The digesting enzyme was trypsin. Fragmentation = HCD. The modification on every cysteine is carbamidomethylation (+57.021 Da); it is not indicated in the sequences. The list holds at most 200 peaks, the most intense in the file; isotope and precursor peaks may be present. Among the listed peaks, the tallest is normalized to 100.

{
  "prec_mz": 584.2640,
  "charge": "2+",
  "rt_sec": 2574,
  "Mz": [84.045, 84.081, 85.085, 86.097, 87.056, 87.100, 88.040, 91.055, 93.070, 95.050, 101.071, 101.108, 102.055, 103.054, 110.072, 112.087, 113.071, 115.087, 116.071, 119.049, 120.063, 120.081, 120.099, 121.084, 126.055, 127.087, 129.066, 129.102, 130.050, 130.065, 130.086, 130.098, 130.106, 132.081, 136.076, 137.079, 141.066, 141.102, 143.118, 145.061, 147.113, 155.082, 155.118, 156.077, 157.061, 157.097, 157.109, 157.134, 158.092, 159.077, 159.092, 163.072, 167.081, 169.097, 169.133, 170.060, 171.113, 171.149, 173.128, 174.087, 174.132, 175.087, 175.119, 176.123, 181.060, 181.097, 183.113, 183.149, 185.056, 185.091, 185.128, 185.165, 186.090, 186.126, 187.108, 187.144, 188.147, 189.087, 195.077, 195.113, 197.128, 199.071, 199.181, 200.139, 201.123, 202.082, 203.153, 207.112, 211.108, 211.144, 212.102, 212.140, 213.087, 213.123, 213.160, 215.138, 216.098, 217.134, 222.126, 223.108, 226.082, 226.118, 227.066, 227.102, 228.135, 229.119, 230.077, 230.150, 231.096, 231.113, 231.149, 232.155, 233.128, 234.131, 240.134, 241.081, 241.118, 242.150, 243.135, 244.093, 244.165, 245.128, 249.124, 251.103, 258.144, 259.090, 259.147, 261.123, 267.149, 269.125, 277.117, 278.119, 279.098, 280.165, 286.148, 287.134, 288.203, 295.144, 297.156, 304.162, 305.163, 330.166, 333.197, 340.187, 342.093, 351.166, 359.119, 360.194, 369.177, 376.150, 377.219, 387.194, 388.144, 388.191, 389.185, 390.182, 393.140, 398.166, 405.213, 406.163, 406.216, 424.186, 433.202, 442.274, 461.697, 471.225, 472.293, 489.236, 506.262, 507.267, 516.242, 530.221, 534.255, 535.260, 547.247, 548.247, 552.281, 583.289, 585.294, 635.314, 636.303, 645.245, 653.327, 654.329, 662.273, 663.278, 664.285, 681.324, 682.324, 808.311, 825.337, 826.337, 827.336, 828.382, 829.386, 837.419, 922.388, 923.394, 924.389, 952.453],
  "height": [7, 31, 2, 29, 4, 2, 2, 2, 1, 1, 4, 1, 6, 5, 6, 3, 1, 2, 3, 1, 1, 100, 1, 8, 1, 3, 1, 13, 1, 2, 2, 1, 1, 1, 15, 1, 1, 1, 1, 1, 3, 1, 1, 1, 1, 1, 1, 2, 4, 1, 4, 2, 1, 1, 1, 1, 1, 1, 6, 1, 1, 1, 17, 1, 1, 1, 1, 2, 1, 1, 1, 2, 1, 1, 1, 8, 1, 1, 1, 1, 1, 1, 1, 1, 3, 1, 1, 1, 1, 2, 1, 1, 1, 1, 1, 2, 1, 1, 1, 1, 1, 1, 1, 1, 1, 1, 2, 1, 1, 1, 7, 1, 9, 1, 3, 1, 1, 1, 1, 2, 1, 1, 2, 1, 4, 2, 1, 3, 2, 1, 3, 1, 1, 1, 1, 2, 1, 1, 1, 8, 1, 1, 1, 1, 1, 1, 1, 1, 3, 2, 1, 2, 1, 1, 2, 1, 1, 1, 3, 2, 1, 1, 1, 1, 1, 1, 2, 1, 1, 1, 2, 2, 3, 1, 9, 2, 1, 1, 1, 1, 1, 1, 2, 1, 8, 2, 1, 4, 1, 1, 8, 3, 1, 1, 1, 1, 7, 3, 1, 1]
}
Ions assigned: 175.119 (y1+ +R), 304.162 (y2+ +E), 433.202 (y3+ +E), 681.324 (y5+ +TF), 159.077 (b2+ +TG), 216.098 (b3+ +G), 388.144 (b5+ +DG), 157.109 (y1-H2O+), 158.092 (y1-NH3+), 286.148 (y2-H2O+), 287.134 (y2-NH3+), 141.066 (b2-H2O+), 230.077 (int GGD), 405.213 (int GVTF), 406.163 (int FEE), 84.045 (imm E-H2O), 88.040 (imm D), 102.055 (imm E), 112.087 (imm R-NH3), 120.081 (imm F), 121.084 (imm F 13C), 176.123 (y1+ 13C), 305.163 (y2+ 13C), 406.216 (int GVTF 13C), 682.324 (y5+ 13C)
ID: TGGDGVTFEER
Assignment confidence: high, 90%
Close rivals: none in contention
Modifications: none
Elemental formula: C48H74N14O20
Precursor error: -5.9 ppm
Matched intensity: 33%
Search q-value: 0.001
Probably co-isolated: KEEFFFPYDNEER/3 at m/z 583.93, with 258.144 (b2+), 534.255 (b4+), 547.247 (y4+), 662.273 (y5+), 825.337 (y6+), 922.388 (y7+)